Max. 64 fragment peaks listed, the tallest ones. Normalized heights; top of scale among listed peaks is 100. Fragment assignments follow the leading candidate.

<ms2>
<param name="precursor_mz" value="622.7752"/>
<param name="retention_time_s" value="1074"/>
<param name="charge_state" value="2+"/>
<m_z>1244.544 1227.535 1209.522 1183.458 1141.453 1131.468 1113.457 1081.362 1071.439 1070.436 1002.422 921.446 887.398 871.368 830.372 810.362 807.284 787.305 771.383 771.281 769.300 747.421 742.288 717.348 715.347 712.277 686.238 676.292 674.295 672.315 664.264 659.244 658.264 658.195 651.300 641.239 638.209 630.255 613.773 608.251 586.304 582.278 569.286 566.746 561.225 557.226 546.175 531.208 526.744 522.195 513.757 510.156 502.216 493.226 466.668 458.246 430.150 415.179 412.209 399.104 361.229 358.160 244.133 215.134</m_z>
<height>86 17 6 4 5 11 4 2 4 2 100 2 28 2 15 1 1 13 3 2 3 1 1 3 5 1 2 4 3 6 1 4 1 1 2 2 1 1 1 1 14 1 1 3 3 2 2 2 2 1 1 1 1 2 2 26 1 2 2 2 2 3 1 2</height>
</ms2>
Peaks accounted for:
a2+ 215.134
b3+ 358.160
b4+ 415.179
y3+ 458.246
y9-H2O++ 557.226
y4-NH3+ 569.286
y4+ 586.304
prec-H2O++ 613.773
b6-H2O+ 641.239
b6+ 659.244
y5+ 715.347
b7-H2O+ 769.300
b7+ 787.305
y6+ 830.372
y7+ 887.398
y8+ 1002.422
b9+ 1070.436
y9-H2O+ 1113.457
y9+ 1131.468
prec+ 1244.544
Candidate: LEDGDEQPWR
Assignment confidence: 99%
Next best: none close
PTMs: none
Chemical formula: C53H77N15O20
Theoretical neutral mass: 1243.5469 Da
Precursor error: -8.9 ppm
Bonds covered: 8 of 9
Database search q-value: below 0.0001
Taxon: Periconia digitata
Measured neutral mass: 1243.536 Da
Stretches of unproven order: P8-W9

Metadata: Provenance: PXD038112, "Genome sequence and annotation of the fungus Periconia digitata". Organism of origin: Periconia digitata. Experimental condition: strain: Y3 (CNCM I-4278); material: mycelium. Protease: trypsin. The peptides were measured on timsTOF Pro.